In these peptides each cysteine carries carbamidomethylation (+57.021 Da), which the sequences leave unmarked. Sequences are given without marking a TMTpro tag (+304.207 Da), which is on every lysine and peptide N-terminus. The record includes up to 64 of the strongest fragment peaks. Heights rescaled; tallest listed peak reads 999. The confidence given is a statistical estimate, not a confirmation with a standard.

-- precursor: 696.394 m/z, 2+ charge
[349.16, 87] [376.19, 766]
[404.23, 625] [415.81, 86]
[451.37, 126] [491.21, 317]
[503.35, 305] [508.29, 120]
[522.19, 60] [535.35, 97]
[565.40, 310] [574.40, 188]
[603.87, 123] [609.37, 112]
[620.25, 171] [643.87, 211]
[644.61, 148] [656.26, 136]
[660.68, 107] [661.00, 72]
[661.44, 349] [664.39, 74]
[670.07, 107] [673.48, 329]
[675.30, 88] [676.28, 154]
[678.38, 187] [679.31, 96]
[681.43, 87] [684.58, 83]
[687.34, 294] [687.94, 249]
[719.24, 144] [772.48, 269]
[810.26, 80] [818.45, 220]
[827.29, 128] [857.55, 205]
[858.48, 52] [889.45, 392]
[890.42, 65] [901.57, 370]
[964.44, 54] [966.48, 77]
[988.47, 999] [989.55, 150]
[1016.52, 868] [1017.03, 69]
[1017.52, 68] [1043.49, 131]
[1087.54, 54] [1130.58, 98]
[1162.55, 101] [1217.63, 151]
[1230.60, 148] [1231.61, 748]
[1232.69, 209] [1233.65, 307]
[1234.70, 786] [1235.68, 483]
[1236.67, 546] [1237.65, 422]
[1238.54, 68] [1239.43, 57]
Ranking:
1) VVAVVEDNSR, probability 99%
PTMs: only the fixed ones; Organism: Streptomyces formicae; Precursor neutral mass: 1390.773 Da; Stretches of unproven order: none
Assigned peaks: y3 (376.19), b1 (404.23), y4 (491.21), b2 (503.35), b3 (574.40), y5 (620.25), b4 (673.48), prec-H2O++ (687.34), y6 (719.24), b5 (772.48), y7 (818.45), y8 (889.45), y8 iso1 (890.42), b6 (901.57), y9 (988.47), y9 iso1 (989.55), b7 (1016.52), b8 (1130.58), b9 (1217.63)

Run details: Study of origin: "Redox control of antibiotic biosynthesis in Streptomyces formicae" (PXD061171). The biological source of the sample is Streptomyces formicae. Sample conditions: material: whole-cell biomass; medium: SFM agar; time: 5 days growth. Cleavage enzyme: trypsin. Measured on Orbitrap Eclipse (CID). Fragment m/z values are accurate only to about 0.5.